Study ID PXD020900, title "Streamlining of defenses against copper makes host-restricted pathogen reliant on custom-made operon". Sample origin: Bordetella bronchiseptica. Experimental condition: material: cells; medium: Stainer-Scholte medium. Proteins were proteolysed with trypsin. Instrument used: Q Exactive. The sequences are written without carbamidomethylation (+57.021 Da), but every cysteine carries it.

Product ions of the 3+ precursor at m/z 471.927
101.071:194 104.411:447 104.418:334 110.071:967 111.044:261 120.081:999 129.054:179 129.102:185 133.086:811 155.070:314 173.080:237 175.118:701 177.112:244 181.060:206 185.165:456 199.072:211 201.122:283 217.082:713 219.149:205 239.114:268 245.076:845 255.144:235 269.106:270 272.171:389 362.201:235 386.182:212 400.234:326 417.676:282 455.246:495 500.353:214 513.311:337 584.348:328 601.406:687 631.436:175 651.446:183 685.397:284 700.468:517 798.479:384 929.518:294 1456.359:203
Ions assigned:
175.12: y1 +R
272.17: y2 +P
513.31: y4 +LQ
584.35: y5 +A
685.40: y6 +T
798.48: y7 +L
929.52: y8 +M
255.14: y2-NH3
219.15: a2
386.18: FTH internal
101.07: imm. Q
110.07: imm. H
120.08: imm. F
First choice: VFTHMLTALQPR - very strong, 99%
Molecular formula: C64H104N18O16S
Protein's organism: Bordetella bronchiseptica
Order not shown by the fragments: V1-H4, L9-Q10